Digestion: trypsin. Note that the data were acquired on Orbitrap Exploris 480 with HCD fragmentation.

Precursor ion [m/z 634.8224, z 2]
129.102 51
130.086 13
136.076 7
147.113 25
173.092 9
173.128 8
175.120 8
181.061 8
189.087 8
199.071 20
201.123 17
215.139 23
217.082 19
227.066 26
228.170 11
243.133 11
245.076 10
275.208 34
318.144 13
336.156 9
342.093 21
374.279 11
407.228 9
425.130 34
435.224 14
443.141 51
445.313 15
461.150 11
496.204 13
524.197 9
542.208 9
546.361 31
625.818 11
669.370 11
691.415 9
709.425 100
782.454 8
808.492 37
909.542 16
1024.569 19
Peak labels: y1 +K at 147.113 | y2 +K at 275.208 | y3 +V at 374.279 | y4 +A at 445.313 | y5 +T at 546.361 | y6 +Y at 709.425 | y7 +V at 808.492 | y8 +T at 909.542 | y9 +D at 1024.569 | b2 +ED at 245.076 | b4 +DT at 461.150 | y1-H2O at 129.102 | y1-NH3 at 130.086 | y6-H2O at 691.415 | b2-H2O at 227.066 | b3-H2O at 342.093 | b4-H2O at 443.141 | b5-H2O at 542.208 | a2 at 217.082 | prec-H2O^2 at 625.818 | internal TA at 173.092 | internal TV-CO at 173.128 | internal TV at 201.123 | internal VK at 228.170 | internal YTA-H2O at 318.144 | internal YTA at 336.156 | internal VYTA at 435.224 | Y immonium at 136.076
Sequence: EDDTVYTAVKK [confident]
Mods: none; Molecular formula: C55H89N13O21; Calculated mass: 1267.6296 Da; Mass error: +0.5 ppm; Intensity explained: 79%; Backbone bonds with an ion: 9 of 10